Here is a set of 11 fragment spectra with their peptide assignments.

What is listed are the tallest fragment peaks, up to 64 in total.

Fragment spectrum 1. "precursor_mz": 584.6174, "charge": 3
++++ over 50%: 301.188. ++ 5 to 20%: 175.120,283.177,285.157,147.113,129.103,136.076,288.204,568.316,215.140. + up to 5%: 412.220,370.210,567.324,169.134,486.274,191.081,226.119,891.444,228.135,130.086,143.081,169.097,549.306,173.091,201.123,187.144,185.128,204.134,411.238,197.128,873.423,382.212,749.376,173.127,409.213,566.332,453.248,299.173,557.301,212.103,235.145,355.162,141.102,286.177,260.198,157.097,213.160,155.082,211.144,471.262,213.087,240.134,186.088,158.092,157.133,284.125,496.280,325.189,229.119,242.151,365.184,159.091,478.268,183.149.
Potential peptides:
  AAAGDTNLFAATLEC[Carbamidomethyl]AR (confidence 90%)
Formula: C73H118N22O26S | Precursor error: -0.3 ppm | Share of listed intensity explained: 8% | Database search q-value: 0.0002 | Species: Streptomyces rimosus | Residues the ladder does not order: A3-F9, T12-A16
Peaks accounted for:
y1: 175.120
y6: 749.376
y8: 891.444
b2: 143.081
y1-NH3: 158.092
y8-H2O: 873.423

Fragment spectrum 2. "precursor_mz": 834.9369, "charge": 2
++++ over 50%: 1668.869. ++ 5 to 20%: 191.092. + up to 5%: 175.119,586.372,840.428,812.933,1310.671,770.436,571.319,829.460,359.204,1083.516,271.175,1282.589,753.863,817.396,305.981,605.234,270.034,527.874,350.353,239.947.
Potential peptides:
  TTRPTPADQDGAAVLR (confidence 90%)
Formula: C69H117N23O25 | Precursor error: +0.1 ppm | Share of listed intensity explained: 81% | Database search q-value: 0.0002 | Species: Streptomyces rimosus | Residues the ladder does not order: T1-R3, P4-D8, Q9-D10, G11-A13, V14-L15
Peaks accounted for:
y1: 175.119
y6: 586.372
y8: 829.460
y13: 1310.671
b3: 359.204
b8: 840.428
b10: 1083.516
b13: 1282.589
y2-NH3: 271.175
precursor: 1668.869

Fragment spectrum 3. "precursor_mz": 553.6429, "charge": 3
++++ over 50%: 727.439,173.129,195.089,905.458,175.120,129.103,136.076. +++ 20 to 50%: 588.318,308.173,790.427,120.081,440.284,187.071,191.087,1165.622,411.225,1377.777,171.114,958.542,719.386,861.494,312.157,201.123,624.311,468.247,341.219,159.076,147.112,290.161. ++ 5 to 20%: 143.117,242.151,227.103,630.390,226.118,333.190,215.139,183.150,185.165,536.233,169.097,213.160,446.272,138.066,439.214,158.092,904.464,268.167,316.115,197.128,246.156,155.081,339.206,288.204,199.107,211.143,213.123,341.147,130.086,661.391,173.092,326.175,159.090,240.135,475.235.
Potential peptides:
  KVC[Carbamidomethyl]SIVGSTPLQEIK (confidence 90%)
Formula: C72H127N19O23S | Precursor error: -0.3 ppm | Share of listed intensity explained: 17% | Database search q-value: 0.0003 | Species: Streptomyces rimosus | Residues the ladder does not order: K1-S4, V6-T9, L11-I14
Peaks accounted for:
y1: 147.112
y5: 630.390
y6: 727.439
b4: 475.235
b5: 588.318
y1-H2O: 129.103
y1-NH3: 130.086
b2-NH3: 211.143

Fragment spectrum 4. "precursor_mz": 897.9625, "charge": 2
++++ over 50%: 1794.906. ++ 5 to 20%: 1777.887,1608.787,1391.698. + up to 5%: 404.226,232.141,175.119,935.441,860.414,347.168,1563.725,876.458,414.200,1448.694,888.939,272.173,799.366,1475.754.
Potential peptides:
  RYPAQFISEAIDQTR (confidence 90%)
Formula: C79H123N23O25 | Precursor error: +2.5 ppm | Share of listed intensity explained: 76% | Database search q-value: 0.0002 | Species: Streptomyces rimosus | Residues the ladder does not order: R1-Y2, P3-D12, Q13-T14
Peaks accounted for:
y1: 175.119
y3: 404.226
y13: 1475.754
b12: 1391.698
precursor: 1794.906

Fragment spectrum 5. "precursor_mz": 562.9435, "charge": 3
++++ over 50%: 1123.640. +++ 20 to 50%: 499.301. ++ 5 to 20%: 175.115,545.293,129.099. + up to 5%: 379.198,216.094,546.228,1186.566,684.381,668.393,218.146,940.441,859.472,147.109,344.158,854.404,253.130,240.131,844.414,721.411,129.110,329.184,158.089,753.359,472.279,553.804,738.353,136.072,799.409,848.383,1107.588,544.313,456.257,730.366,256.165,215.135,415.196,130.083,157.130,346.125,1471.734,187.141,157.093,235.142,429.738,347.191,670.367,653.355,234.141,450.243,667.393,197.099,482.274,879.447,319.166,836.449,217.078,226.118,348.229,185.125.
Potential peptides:
  SQLAAEDKNGQPIC[Carbamidomethyl]R (confidence 90%)
Formula: C68H115N23O25S | Precursor error: -4.1 ppm | Share of listed intensity explained: 8% | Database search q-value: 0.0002 | Species: Streptomyces rimosus | Residues the ladder does not order: S1-Q2, A4-K8, G10-Q11, P12-R15
Peaks accounted for:
y4: 545.293
y6: 730.366
y7: 844.414
y13: 1471.734
b2: 216.094
b3: 329.184
b9-NH3: 940.441

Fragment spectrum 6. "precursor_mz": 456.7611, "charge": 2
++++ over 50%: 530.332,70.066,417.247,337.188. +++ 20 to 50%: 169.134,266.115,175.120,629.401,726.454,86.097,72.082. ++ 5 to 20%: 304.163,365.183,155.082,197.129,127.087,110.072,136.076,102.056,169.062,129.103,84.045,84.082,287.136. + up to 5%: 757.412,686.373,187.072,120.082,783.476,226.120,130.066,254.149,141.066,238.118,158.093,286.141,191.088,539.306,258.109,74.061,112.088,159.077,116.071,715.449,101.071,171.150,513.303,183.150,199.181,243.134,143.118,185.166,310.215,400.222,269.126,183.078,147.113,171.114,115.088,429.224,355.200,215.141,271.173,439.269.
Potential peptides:
  EGPVLLER (confidence 99%)
Formula: C40H69N11O13 | Precursor error: +0.0 ppm | Share of listed intensity explained: 79% | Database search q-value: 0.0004 | Species: Streptomyces rimosus | Residues the ladder does not order: none
Peaks accounted for:
y1: 175.120
y2: 304.163
y3: 417.247
y4: 530.332
y5: 629.401
y6: 726.454
y7: 783.476
b2: 187.072
y1-NH3: 158.093
y2-NH3: 287.136
y3-NH3: 400.222
y4-NH3: 513.303
b2-H2O: 169.062
b3-H2O: 266.115
b4-H2O: 365.183
a1: 102.056
a2: 159.077
internal-GP-CO: 127.087
internal-GP: 155.082
internal-PV-CO: 169.134
internal-PV: 197.129
internal-LE-CO: 215.141
internal-LE: 243.134
internal-GPV: 254.149
internal-PVL: 310.215
immonium P: 70.066
immonium V: 72.082
immonium E-H2O: 84.045
immonium L/I: 86.097
immonium R-NH3: 112.088

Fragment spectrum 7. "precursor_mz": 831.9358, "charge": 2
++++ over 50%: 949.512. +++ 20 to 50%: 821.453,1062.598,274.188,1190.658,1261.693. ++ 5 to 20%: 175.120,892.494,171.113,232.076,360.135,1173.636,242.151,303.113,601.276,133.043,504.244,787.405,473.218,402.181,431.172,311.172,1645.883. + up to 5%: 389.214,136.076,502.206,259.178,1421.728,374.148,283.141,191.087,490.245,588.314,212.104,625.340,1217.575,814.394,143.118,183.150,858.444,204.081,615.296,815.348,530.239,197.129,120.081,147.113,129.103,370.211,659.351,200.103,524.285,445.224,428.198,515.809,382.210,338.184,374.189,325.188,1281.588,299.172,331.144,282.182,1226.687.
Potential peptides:
  VAAC[Carbamidomethyl]AQIGAPVTSVYR (confidence 99%)
Formula: C72H119N21O22S | Precursor error: +0.7 ppm | Share of listed intensity explained: 74% | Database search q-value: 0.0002 | Species: Streptomyces rimosus | Residues the ladder does not order: V1-A2, P10-T12, S13-V14
Peaks accounted for:
y1: 175.120
y2: 338.184
y4: 524.285
y7: 821.453
y8: 892.494
y9: 949.512
y10: 1062.598
y11: 1190.658
y12: 1261.693
y13: 1421.728
b2: 171.113
b3: 242.151
b4: 402.181
b5: 473.218
b6: 601.276
y11-NH3: 1173.636
a2: 143.118
a4: 374.189
a5: 445.224
internal-PV: 197.129
internal-AQ: 200.103
internal-AC[Carbamidomethyl]-CO: 204.081
internal-AC[Carbamidomethyl]: 232.076
internal-QIG: 299.172
internal-AAC[Carbamidomethyl]: 303.113
internal-GAPV: 325.188
internal-C[Carbamidomethyl]AQ: 360.135
internal-AQIG: 370.211
internal-AAC[Carbamidomethyl]A: 374.148
internal-AC[Carbamidomethyl]AQ: 431.172
immonium C(cam): 133.043
immonium Y: 136.076

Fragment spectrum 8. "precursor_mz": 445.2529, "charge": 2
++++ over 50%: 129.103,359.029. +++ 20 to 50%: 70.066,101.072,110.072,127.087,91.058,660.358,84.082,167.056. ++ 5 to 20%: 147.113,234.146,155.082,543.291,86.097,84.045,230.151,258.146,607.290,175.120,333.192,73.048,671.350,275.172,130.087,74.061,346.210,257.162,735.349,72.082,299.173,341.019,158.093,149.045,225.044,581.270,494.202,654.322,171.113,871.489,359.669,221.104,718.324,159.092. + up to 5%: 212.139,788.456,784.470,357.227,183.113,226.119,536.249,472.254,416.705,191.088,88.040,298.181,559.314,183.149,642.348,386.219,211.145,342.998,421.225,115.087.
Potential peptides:
  TKTDPLSK (confidence 98%)
Formula: C38H68N10O14 | Precursor error: -0.4 ppm | Share of listed intensity explained: 36% | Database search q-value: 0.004 | Species: Streptomyces rimosus | Residues the ladder does not order: D4-L6
Peaks accounted for:
y1: 147.113
y2: 234.146
y5: 559.314
y6: 660.358
y7: 788.456
b2: 230.151
y1-H2O: 129.103
y1-NH3: 130.087
y6-H2O: 642.348
y7-NH3^2: 386.219
b2-H2O: 212.139
a1: 74.061
immonium P: 70.066
immonium K-NH3: 84.082
immonium L/I: 86.097
immonium D: 88.040

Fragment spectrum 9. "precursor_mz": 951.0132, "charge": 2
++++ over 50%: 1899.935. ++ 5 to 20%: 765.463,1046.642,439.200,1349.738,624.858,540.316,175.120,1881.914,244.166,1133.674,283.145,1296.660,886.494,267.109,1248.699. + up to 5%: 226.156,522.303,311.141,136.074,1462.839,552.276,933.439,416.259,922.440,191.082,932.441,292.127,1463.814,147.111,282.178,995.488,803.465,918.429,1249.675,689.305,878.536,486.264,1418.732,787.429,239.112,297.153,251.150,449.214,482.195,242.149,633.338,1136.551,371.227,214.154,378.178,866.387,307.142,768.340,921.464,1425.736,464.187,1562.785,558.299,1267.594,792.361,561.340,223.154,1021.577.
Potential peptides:
  FYQLTDSPALPKPAQPK (confidence 99%)
Formula: C89H137N21O25 | Precursor error: +1.3 ppm | Share of listed intensity explained: 40% | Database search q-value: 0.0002 | Species: Streptomyces rimosus | Residues the ladder does not order: F1-Y2, P8-A9, P11-K12, P13-Q15
Peaks accounted for:
y1: 147.111
y2: 244.166
y5: 540.316
y7: 765.463
y8: 878.536
y10: 1046.642
y11: 1133.674
y12: 1248.699
y12^2: 624.858
y13: 1349.738
y14: 1462.839
b2: 311.141
b3: 439.200
b4: 552.276
b10: 1136.551
y2-H2O: 226.156
y15-NH3^2: 787.429
a2: 283.145
internal-PKPAQ: 522.303
immonium Y: 136.074

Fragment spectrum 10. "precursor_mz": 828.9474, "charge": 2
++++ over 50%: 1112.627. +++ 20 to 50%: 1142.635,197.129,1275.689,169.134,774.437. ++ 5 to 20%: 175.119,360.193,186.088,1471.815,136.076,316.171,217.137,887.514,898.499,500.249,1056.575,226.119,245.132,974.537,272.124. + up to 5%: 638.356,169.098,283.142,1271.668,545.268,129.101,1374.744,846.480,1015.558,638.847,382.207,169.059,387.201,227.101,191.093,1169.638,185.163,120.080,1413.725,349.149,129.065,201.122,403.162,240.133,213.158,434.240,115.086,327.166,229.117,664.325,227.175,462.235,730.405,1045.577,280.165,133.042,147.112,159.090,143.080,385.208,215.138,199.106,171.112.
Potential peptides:
  GQPVYPQIGAQVLMR (confidence 99%)
Formula: C74H121N21O20S | Precursor error: -0.9 ppm | Share of listed intensity explained: 65% | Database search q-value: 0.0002 | Residues the ladder does not order: G1-Q2, G9-M14
Peaks accounted for:
y1: 175.119
y7: 774.437
y8: 887.514
y9: 1015.558
y10: 1112.627
y11: 1275.689
y11^2: 638.356
y12: 1374.744
y13: 1471.815
b2: 186.088
b3: 283.142
b4: 382.207
b5: 545.268
b2-NH3: 169.059
internal-GA: 129.065
internal-PV-CO: 169.134
internal-IG: 171.112
internal-VL-CO: 185.163
internal-PV: 197.129
internal-VL: 213.158
internal-LM-CO: 217.137
internal-QP: 226.119
internal-LM: 245.132
internal-PVY: 360.193
immonium Y: 136.076

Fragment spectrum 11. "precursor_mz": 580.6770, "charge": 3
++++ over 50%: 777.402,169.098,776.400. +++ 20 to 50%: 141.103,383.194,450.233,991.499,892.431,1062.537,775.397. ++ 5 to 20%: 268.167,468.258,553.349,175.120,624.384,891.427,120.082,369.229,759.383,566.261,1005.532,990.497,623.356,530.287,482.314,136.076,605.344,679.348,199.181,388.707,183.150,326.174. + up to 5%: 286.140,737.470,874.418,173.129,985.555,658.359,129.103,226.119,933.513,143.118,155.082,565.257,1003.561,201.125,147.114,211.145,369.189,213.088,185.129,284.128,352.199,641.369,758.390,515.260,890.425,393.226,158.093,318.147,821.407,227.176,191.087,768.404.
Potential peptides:
  VTHATLPPSVLAALPPR (confidence 90%)
Formula: C80H134N22O21 | Precursor error: -0.1 ppm | Share of listed intensity explained: 13% | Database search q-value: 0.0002 | Species: Streptomyces rimosus | Residues the ladder does not order: V1-T2, H3-L6, P7-V10
Peaks accounted for:
y1: 175.120
y3: 369.229
y4: 482.314
y5: 553.349
y6: 624.384
y7: 737.470
b2: 201.125
b6: 623.356
b10: 1003.561
y1-NH3: 158.093
y3-NH3: 352.199
b6-H2O: 605.344
b10-H2O: 985.555
a2: 173.129

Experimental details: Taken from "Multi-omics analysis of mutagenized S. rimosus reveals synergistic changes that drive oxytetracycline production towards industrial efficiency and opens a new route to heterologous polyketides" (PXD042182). The biological material was derived from Streptomyces rimosus subsp. rimosus. Peptides were generated by digestion with trypsin. Which instrument? Q Exactive HF. The software merged each recognised isotope cluster into one peak at charge 1.